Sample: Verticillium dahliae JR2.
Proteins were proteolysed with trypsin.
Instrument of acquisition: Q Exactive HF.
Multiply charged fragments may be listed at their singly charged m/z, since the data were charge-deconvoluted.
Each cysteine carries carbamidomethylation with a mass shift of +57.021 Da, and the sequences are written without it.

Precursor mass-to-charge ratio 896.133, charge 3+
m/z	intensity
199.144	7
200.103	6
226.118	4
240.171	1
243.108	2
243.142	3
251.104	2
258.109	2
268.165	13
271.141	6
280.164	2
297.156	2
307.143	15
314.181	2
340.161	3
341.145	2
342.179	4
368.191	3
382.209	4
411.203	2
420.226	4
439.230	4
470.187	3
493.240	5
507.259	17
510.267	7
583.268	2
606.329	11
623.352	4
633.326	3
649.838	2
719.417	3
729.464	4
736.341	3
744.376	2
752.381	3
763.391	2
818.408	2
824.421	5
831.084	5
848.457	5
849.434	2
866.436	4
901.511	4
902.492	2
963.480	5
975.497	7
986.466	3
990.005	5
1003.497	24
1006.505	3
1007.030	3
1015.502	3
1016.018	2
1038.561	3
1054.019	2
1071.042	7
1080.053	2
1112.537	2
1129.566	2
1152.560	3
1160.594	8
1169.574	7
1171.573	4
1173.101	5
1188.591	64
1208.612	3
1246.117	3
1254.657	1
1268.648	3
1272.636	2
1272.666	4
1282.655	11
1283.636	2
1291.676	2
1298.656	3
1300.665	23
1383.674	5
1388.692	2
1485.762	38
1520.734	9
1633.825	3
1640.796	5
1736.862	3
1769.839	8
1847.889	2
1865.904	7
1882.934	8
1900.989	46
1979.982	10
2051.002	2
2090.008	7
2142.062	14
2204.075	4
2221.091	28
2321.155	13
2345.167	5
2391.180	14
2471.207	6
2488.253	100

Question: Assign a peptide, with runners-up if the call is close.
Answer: VVPAVNQIENHPSLPQDEIVSLCK
Assignment confidence: confident, 99%

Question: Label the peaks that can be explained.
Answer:
* 2488.253 = y22
* 1188.591 = y10
* 1485.762 = y13
* 2221.091 = y19
* 507.259 = y4
* 307.143 = y2
* 2391.180 = y21
* 268.165 = VPA internal
* 606.329 = y5
* 1160.594 = y20²⁺
* 510.267 = PAVNQ internal
* 1865.904 = y16
* 199.144 = b2
* 975.497 = b18-H2O²⁺
* 2090.008 = y18-NH3
* 2471.207 = y22-NH3
* 963.480 = y8
* 848.457 = y7
* 990.005 = y17²⁺
* 623.352 = PAVNQI internal
* 342.179 = VNQ internal
* 1171.573 = y10-NH3
* 2204.075 = y19-NH3
* 382.209 = PAVN internal
* 420.226 = y3
* 226.118 = PQ internal
* 719.417 = y6
* 470.187 = PQDE internal
* 1736.862 = y15
* 341.145 = PQD internal
* 243.108 = NQ internal
* 583.268 = PQDEI internal
* 1388.692 = y12
* 1054.019 = y18²⁺
* 649.838 = b12²⁺
* 1847.889 = y16-H2O